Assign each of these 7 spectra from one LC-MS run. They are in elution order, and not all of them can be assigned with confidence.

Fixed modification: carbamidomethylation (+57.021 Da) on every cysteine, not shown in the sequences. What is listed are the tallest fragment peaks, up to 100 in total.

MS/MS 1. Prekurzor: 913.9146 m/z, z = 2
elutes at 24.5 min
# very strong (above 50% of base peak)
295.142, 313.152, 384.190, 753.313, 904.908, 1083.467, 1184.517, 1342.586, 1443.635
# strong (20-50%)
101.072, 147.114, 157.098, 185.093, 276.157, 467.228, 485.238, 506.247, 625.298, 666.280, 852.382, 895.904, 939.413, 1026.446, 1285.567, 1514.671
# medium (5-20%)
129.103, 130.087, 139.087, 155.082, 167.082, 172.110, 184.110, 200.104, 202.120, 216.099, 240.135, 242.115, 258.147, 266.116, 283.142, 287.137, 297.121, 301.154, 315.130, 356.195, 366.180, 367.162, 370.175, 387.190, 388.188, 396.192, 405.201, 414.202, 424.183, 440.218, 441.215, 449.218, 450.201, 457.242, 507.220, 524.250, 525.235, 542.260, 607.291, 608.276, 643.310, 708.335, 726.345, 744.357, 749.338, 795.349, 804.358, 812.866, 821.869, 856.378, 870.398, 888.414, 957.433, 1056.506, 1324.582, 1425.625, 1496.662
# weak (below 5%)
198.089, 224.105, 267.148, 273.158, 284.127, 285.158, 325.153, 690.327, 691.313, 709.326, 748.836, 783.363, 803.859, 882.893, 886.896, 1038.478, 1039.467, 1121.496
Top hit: PSQATGTTGSSVSCTEEK
Probability: 0.99
Chemical formula: C71H119N21O33S | Backbone bonds with an ion: 16 of 17 | Organism: Homo sapiens
Labelled peaks:
101.072: Imm-Q
129.103: y1-H2O
130.087: y1-NH3
147.114: y1
157.098: a2
167.082: b2-H2O
172.110: int(QA-CO)
185.093: b2
198.089: int(SQ-H2O)
200.104: int(QA)
216.099: int(SQ)
258.147: y2-H2O
276.157: y2
283.142: int(QAT-H2O)
285.158: a3
287.137: int(SQA)
295.142: b3-H2O
301.154: int(QAT)
313.152: b3
356.195: a4
366.180: b4-H2O
367.162: b4-NH3
384.190: b4
387.190: y3-H2O
388.188: int(SQAT)
405.201: y3
457.242: a5
467.228: b5-H2O
485.238: b5
506.247: y4
524.250: b6-H2O
525.235: b6-NH3
542.260: b6
625.298: b7-H2O
643.310: b7
666.280: y5
726.345: b8-H2O
744.357: b8
748.836: y15-H2O²⁺
749.338: y15-H2O²⁺ isotope
753.313: y6
783.363: b9-H2O
812.866: y16-H2O²⁺
821.869: y16²⁺
852.382: y7
856.378: y17-H2O²⁺
870.398: b10-H2O
888.414: b10
904.908: precursor-H2O²⁺
939.413: y8
957.433: b11-H2O
1026.446: y9
1056.506: b12-H2O
1083.467: y10
1184.517: y11
1285.567: y12
1324.582: y13-H2O
1342.586: y13
1425.625: y14-H2O
1443.635: y14
1496.662: y15-H2O
1514.671: y15

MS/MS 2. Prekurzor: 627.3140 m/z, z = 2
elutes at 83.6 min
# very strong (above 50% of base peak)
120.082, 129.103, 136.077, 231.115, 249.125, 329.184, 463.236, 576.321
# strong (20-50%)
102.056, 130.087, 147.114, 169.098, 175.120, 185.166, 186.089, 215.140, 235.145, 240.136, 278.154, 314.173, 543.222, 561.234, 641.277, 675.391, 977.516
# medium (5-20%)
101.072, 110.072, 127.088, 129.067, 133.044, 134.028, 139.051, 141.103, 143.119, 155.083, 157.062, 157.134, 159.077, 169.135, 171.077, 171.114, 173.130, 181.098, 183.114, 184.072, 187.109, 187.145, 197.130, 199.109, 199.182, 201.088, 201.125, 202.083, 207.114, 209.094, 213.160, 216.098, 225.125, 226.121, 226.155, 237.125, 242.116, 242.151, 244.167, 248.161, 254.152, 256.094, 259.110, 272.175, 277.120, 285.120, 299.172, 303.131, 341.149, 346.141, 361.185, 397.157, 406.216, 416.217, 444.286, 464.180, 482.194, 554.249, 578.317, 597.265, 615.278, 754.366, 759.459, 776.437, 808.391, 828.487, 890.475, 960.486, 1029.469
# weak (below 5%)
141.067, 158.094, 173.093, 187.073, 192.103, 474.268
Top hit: EFSNTVIGQMK
Probability: 0.90
Chemical formula: C54H88N14O18S | Backbone bonds with an ion: 9 of 10 | Organism: Homo sapiens
Labelled peaks:
101.072: Imm-Q
102.056: a1
120.082: Imm-F
129.103: y1-H2O
130.087: y1-NH3
147.114: y1
249.125: a2
259.110: b2-H2O
277.120: b2
278.154: y2
285.120: int(SNT-H2O)
299.172: int(IGQ)
303.131: int(SNT)
346.141: b3-H2O
406.216: y3
463.236: y4
561.234: b5-H2O
576.321: y5
675.391: y6
776.437: y7
890.475: y8
960.486: y9-NH3
977.516: y9

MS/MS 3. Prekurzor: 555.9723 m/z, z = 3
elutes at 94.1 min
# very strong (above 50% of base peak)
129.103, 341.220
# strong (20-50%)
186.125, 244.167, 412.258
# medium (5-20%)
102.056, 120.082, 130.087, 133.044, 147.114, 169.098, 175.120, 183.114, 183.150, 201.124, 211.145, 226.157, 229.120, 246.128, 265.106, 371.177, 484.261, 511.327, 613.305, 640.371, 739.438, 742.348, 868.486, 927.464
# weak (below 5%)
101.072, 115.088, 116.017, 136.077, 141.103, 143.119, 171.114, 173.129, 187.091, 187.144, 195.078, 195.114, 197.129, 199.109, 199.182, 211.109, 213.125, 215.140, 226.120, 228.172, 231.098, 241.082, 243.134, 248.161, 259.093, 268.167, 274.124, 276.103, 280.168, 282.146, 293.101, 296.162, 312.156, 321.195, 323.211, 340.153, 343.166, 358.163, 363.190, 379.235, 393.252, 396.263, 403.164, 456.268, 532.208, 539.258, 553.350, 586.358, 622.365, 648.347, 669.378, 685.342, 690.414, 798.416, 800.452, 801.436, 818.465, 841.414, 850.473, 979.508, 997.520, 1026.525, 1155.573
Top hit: GKPLCIEEVEVAPPK
Probability: 0.99
Chemical formula: C74H124N18O23S | Backbone bonds with an ion: 11 of 14 | Organism: Homo sapiens
Labelled peaks:
102.056: Imm-E
129.103: y1-H2O
130.087: y1-NH3
133.044: Imm-C(cam)
147.114: y1
169.098: b2-NH3
171.114: y3²⁺
183.150: int(PL-CO)
186.125: b2
195.114: int(PP)
201.124: int(EV-CO)
211.109: int(EV-H2O)
211.145: int(PL)
215.140: int(IE-CO)
226.157: y2-H2O
229.120: int(EV)
231.098: int(EE-CO)
241.082: int(EE-H2O)
243.134: int(IE)
244.167: y2
246.128: int(LC-CO)
259.093: int(EE)
268.167: int(VAP)
274.124: int(LC)
323.211: y3-H2O
340.153: int(EEV-H2O)
341.220: y3
358.163: int(EEV)
371.177: int(PLC)
379.235: b4-NH3
396.263: b4
403.164: int(CIE)
412.258: y4
484.261: int(PLCI)
511.327: y5
532.208: int(CIEE)
613.305: int(PLCIE)
622.365: y6-H2O
640.371: y6
669.378: b6
739.438: y7
742.348: int(PLCIEE)
798.416: b7
850.473: y8-H2O
868.486: y8
927.464: b8
979.508: y9-H2O
997.520: y9
1026.525: b9
1155.573: b10

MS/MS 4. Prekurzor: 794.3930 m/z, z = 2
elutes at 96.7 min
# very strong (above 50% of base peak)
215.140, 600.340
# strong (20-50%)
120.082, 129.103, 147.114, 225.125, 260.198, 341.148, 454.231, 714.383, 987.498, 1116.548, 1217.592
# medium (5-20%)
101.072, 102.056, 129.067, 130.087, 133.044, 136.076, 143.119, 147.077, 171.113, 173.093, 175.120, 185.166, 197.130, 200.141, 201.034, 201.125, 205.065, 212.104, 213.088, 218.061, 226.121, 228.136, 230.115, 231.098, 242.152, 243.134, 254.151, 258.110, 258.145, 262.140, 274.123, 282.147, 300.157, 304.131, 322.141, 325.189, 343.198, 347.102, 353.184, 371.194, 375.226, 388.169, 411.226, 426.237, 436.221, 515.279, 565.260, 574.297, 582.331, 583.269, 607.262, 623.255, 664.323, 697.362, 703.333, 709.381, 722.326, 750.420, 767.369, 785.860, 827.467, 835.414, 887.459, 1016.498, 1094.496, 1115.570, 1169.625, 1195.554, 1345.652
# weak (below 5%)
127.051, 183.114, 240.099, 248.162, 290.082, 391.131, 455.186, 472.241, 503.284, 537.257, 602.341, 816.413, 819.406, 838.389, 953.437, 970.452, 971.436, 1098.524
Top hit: ELGATECLNPQDLK
Probability: 0.99
Chemical formula: C66H110N18O25S | Backbone bonds with an ion: 12 of 13 | Organism: Homo sapiens
Labelled peaks:
101.072: Imm-Q
102.056: a1
129.067: int(GA)
129.103: y1-H2O
130.087: y1-NH3
133.044: Imm-C(cam)
143.119: int(LG-CO)
147.114: y1
171.113: int(LG)
173.093: int(AT)
200.141: int(LN-CO)
212.104: int(NP)
213.088: int(TE-H2O)
215.140: a2
225.125: b2-H2O
226.121: int(PQ)
228.136: int(LN)
230.115: int(GAT)
231.098: int(TE)
242.152: int(LGA)
243.134: b2
260.198: y2
274.123: int(CL)
282.147: b3-H2O
290.082: int(EC)
300.157: b3
325.189: int(LNP)
341.148: int(PQD)
343.198: a4
353.184: b4-H2O
371.194: b4
375.226: y3
388.169: int(CLN)
391.131: int(TEC)
454.231: b5-H2O
472.241: b5
503.284: y4
582.331: y5-H2O
583.269: b6-H2O
600.340: y5
664.323: y12-H2O²⁺
697.362: y6-NH3
714.383: y6
827.467: y7
987.498: y8
1098.524: y9-H2O
1116.548: y9
1195.554: b11-H2O
1217.592: y10
1345.652: y12

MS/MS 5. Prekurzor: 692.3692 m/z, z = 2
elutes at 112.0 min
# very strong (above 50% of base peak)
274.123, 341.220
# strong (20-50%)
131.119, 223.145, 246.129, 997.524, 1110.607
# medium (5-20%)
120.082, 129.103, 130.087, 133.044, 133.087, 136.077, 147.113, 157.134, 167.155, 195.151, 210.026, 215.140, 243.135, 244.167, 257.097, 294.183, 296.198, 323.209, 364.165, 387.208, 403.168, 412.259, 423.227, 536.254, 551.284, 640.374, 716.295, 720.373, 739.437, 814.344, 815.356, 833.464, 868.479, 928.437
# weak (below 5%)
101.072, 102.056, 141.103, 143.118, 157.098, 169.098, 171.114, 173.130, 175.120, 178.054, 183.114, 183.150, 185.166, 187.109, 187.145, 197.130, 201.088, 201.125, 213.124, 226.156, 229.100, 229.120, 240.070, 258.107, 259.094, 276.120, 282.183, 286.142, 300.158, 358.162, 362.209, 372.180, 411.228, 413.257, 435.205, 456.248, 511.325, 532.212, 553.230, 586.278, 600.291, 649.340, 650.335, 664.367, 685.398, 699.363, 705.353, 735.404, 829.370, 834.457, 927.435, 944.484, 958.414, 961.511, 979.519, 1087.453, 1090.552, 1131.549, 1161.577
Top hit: LCIEEVEVAPPK
Probability: 0.99
Chemical formula: C61H102N14O20S | Backbone bonds with an ion: 10 of 11 | Organism: Homo sapiens
Labelled peaks:
102.056: Imm-E
129.103: y1-H2O
130.087: y1-NH3
133.044: Imm-C(cam)
141.103: int(AP-CO)
143.118: int(VA-CO)
147.113: y1
169.098: int(AP)
171.114: int(VA)
201.125: int(EV-CO)
215.140: int(IE-CO)
226.156: y2-H2O
229.120: int(EV)
243.135: int(IE)
244.167: y2
246.129: a2
259.094: int(EE)
274.123: b2
300.158: int(EVA)
323.209: y3-H2O
341.220: y3
358.162: int(EEV)
372.180: int(IEE)
387.208: b3
403.168: int(CIE)
412.259: y4
511.325: y5
532.212: int(CIEE)
640.374: y6
739.437: y7
868.479: y8
979.519: y9-H2O
997.524: y9
1110.607: y10

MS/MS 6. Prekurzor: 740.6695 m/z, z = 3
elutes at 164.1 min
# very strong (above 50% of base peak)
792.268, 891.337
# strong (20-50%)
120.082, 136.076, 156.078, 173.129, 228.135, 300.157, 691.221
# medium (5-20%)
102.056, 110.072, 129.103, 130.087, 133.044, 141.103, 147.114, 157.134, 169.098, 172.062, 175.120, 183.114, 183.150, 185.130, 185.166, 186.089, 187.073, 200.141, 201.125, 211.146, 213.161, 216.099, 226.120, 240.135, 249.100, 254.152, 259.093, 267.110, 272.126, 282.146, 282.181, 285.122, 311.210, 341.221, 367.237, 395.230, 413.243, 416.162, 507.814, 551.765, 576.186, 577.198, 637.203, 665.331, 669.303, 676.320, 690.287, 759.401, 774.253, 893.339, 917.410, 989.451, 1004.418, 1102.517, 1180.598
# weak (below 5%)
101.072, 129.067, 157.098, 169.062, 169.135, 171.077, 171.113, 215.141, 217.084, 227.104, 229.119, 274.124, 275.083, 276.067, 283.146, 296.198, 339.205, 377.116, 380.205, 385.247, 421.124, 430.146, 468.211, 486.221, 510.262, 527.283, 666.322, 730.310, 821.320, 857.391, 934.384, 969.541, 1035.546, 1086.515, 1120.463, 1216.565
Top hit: EGLLNCSTNLNLVTDCMEH
Probability: 0.99
Chemical formula: C89H146N26O34S3 | Backbone bonds with an ion: 14 of 18 | Organism: Homo sapiens
Labelled peaks:
102.056: a1
110.072: Imm-H
133.044: Imm-C(cam)
156.078: y1
169.062: b2-H2O
187.073: b2
267.110: y2-H2O
282.146: b3-H2O
285.122: y2
300.157: b3
341.221: int(LLN)
377.116: int(TDC)
385.247: a4
395.230: b4-H2O
413.243: b4
416.162: y3
421.124: int(CME)
510.262: b5-NH3
527.283: b5
576.186: y4
669.303: b6-H2O
691.221: y5
774.253: y6-H2O
792.268: y6
857.391: b8-H2O
891.337: y7
989.451: b9
1004.418: y8
1102.517: b10
1216.565: b11

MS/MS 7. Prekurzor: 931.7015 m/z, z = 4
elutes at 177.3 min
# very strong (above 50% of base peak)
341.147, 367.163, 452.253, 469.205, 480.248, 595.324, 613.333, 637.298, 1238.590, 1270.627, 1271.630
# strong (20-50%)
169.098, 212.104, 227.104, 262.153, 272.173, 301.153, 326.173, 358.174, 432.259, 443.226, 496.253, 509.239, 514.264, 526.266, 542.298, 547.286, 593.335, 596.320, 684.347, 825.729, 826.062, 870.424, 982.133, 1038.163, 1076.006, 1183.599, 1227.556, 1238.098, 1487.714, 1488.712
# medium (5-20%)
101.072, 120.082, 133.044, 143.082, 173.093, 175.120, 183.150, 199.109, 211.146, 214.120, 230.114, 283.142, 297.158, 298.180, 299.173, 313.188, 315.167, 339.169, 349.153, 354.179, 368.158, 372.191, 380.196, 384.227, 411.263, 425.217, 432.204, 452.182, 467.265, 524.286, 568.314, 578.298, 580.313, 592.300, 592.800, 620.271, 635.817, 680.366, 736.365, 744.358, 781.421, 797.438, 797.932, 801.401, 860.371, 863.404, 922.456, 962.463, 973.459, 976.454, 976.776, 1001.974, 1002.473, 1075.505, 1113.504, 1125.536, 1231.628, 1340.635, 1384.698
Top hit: AAATQAVPAPNQQPEVFCN[Deamidated]QIFINNEWHDAVSR
Probability: 0.40
Could also be: AAATQAVPAPNQQPEVFCNQ[Deamidated]IFINNEWHDAVSR (0.40); AAATQAVPAPN[Deamidated]QQPEVFCNQIFINNEWHDAVSR (0.05); AAATQAVPAPNQQ[Deamidated]PEVFCNQIFINNEWHDAVSR (0.05)
Organism: Homo sapiens
Labelled peaks under the best match:
101.072: Imm-Q
120.082: Imm-F
133.044: Imm-C(cam)
143.082: b2
175.120: y1
214.120: b3
262.153: y2
283.142: int(APN)
297.158: b4-H2O
299.173: int(QAV)
301.153: int(ATQ)
315.167: b4
326.173: int(PEV)
354.179: int(QQP)
372.191: int(AATQ)
380.196: int(PAPN)
425.217: b5-H2O
432.259: y4
443.226: b5
496.253: b6-H2O
514.264: b6
547.286: y5
595.324: b7-H2O
613.333: b7
684.347: y6
744.358: y12²⁺
781.421: b9
826.062: y20³⁺
870.424: y7
922.456: y15²⁺
1002.473: y16²⁺
1076.006: y17²⁺
1113.504: y9
1125.536: y18²⁺
1227.556: y10
1231.628: b13-NH3
1238.590: y20²⁺
1340.635: y11
1487.714: y12
1488.712: y12 isotope

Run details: Sample species: Homo sapiens. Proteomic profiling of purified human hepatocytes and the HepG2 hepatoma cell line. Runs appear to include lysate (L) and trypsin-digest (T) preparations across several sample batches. Sample conditions: method: Q Exactive, LC-MS/MS. Method used for fragmentation: HCD.